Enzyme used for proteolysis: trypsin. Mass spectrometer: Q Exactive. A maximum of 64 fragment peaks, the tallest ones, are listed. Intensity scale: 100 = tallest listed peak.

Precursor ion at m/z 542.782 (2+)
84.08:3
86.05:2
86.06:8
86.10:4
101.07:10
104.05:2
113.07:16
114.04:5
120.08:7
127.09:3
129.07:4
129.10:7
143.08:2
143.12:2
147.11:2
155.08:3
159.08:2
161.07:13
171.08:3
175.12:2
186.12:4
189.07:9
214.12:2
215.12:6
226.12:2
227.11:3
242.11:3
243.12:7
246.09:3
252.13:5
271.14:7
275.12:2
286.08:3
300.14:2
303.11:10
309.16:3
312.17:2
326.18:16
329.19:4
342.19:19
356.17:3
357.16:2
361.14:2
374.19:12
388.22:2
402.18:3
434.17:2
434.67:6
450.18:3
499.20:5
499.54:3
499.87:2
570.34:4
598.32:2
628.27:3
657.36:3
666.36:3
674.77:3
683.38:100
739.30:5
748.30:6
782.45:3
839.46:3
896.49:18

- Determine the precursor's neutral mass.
  A neutral mass of 1083.549 Da follows from (m/z − 1.00728) × 2.

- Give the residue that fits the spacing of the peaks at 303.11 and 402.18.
  Difference 99.07, in line with valine (V) (residue mass 99.07).

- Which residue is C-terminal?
  R = arginine.

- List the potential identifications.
  GMGGVP[Oxidation]GALGPR [fairly confident]

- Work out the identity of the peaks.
  175.12 (y1), 329.19 (y3), 570.34 (y6), 683.38 (y7), 342.19 (y7^2), 782.45 (y8), 839.46 (y9), 896.49 (y10), 189.07 (b2), 246.09 (b3), 303.11 (b4), 402.18 (b5), 312.17 (y3-17), 666.36 (y7-17), 161.07 (a2), 275.12 (a4), 374.19 (a5), 101.07 (int. GA-28), 127.09 (int. GP-28), 129.07 (int. GA), 143.08 (int. P[Oxidation]G-28), 155.08 (int. GP), 171.08 (int. P[Oxidation]G), 214.12 (int. GGV), 242.11 (int. P[Oxidation]GA), 86.10 (imm. L/I), 104.05 (imm. M)

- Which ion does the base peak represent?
  The peak at m/z 683.38 belongs to y7, i.e. the last 7 residues (PGALGPR), charge 1+.

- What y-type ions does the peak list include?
  y1, y3, y6, y7, y8, y9 and y10.